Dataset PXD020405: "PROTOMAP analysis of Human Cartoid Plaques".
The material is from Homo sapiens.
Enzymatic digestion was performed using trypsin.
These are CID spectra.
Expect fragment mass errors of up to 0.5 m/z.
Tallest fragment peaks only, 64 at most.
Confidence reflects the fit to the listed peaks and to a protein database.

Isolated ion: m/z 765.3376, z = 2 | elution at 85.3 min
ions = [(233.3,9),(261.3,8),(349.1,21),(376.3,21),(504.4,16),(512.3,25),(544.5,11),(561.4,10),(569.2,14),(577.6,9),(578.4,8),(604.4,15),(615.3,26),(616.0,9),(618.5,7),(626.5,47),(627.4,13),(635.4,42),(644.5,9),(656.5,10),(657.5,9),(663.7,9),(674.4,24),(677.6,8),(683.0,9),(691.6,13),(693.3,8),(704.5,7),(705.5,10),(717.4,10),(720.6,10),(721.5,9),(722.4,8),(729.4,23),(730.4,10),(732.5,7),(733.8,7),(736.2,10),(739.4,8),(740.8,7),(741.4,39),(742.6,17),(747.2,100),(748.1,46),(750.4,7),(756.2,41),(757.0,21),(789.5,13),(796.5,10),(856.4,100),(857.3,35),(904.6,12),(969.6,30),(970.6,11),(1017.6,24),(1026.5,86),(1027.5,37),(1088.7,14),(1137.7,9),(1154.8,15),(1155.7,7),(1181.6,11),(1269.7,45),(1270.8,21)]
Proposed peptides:
- FLDQGLDDNYC(pam)R	moderate, 75%
Measured neutral mass: 1528.661 Da
Peak assignments: 233.3 a2, 261.3 b2, 349.1 y2, 376.3 b3, 504.4 b4, 512.3 y3, 544.5 b5-NH3, 561.4 b5, 626.5 y4, 627.4 y4 13C, 635.4 y10++, 656.5 b6-H2O, 674.4 b6, 741.4 y5, 742.6 y5 13C, 756.2 prec-H2O++, 789.5 b7, 856.4 y6, 857.3 y6 13C, 904.6 b8, 969.6 y7, 970.6 y7 13C, 1026.5 y8, 1027.5 y8 13C, 1154.8 y9, 1155.7 y9 13C, 1181.6 b10, 1269.7 y10, 1270.8 y10 13C